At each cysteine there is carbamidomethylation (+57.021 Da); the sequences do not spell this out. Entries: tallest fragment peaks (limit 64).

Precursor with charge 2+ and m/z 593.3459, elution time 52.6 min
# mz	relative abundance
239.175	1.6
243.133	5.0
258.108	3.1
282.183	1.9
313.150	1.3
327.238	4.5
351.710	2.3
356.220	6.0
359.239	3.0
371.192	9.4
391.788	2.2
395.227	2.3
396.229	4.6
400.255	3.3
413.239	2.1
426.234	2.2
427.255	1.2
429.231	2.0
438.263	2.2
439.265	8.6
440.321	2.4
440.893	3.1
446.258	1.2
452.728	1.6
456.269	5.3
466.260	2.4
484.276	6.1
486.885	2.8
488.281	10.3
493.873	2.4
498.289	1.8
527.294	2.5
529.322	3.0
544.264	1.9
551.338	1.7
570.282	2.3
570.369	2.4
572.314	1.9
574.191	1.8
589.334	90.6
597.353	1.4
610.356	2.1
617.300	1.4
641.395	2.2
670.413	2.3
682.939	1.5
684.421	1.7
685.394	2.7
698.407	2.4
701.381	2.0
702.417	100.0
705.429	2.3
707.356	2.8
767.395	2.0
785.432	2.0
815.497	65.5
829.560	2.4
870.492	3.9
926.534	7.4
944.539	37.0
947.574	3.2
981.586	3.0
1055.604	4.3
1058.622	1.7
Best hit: GALELITEALR
Chance of being right: 99%
Modified residues: none | Molecular formula: C52H92N14O17 | Monoisotopic mass: 1184.6765 Da | Explained intensity: 74% | Cleavages seen: 6 of 10 | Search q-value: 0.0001
Fragment ions:
* 359.24 = y3
* 488.28 = y4
* 589.33 = y5
* 702.42 = y6
* 351.71 = y6²⁺
* 815.50 = y7
* 944.54 = y8
* 371.19 = b4
* 484.28 = b5
* 698.41 = b7
* 926.53 = y8-H2O
* 466.26 = b5-H2O
* 670.41 = a7
* 243.13 = int(LE)
* 356.22 = int(LEL)
* 427.26 = int(ALEL)

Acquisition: The sample analysed here came from Flavobacterium johnsoniae. Membranes pelleted by ultracentrifugation, inner membrane solubilized with N-lauroylsarcosine; FASP trypsin digestion; nanoElute2 60 min gradient, C18 25 cm column; timsTOF Pro PASEF; PEAKS label-free quantification. The protease used was trypsin. What were the spectra measured on? timsTOF Pro.